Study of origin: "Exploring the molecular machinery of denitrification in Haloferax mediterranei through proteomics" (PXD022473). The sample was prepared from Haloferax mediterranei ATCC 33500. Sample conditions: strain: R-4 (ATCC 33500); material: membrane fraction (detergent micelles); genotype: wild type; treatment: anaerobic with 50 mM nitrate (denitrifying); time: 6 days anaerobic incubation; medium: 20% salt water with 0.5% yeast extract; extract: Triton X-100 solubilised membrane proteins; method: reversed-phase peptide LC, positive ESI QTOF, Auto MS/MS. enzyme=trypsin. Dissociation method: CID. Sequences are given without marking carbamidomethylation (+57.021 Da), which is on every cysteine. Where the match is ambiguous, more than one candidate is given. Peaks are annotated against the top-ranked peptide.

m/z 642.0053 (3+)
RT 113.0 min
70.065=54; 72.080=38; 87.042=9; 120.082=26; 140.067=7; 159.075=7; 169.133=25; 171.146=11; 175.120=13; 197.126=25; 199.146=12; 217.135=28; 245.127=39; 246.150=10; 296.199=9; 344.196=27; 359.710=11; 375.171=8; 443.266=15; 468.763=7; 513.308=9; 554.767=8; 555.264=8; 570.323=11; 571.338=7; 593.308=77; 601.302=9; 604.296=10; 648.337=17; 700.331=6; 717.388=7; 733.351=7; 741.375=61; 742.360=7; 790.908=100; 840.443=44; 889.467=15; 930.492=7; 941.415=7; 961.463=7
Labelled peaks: 175.12 y1 | 513.31 y5 | 570.32 y6 | 741.38 y14++ | 790.91 y15++ | 840.44 y16++ | 245.13 b2 | 344.20 b3 | 443.27 b4 | 217.14 a2 | 169.13 int PV-CO | 197.13 int PV | 70.07 P immonium | 72.08 V immonium | 120.08 F immonium
Proposed peptide: FPVVGEFPVNVFGGPLAR and a sodium ion in place of a proton (+21.982 Da), position not fixed by the fragments - 40%
Precursor neutral mass: 1922.994 Da